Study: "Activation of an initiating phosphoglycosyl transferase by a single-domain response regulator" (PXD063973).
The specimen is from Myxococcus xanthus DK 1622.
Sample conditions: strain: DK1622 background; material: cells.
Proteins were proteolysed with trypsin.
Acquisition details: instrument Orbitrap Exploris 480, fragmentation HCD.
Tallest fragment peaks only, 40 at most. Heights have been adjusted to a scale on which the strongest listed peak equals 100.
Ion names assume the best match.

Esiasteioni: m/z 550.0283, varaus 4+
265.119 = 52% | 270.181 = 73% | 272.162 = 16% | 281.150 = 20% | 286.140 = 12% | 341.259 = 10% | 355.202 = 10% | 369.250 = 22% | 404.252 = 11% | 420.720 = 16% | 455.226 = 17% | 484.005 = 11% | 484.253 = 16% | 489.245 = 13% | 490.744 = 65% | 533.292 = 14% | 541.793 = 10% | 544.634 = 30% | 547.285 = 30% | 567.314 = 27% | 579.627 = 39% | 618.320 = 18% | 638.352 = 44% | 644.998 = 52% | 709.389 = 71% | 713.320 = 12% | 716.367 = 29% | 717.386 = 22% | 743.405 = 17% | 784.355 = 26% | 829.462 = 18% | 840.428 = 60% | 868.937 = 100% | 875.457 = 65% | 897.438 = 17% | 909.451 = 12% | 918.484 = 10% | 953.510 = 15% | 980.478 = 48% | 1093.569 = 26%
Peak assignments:
mz,ion
404.252,y(3)
567.314,y(4)
638.352,y(5)
709.389,y(6)
355.202,y(6)++
840.428,y(7)
420.720,y(7)++
953.510,y(8)
868.937,y(15)++
579.627,y(15)+++
918.484,y(16)++
644.998,y(17)+++
484.005,y(17)++++
265.119,b(2)
897.438,b(16)++
713.320,int. PRNESE
484.253,y(17)++++ iso1
Plausible peptides:
  YTPVPRNESEALMAAYKEK - 99%
Mods: none
Molecular formula: C97H153N25O31S
Matched intensity: 48%
Backbone bonds with an ion: 9 of 18
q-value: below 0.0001
Source protein: Elongation factor G 1 (fusA1, Q1D9P5)
Residues: 677-695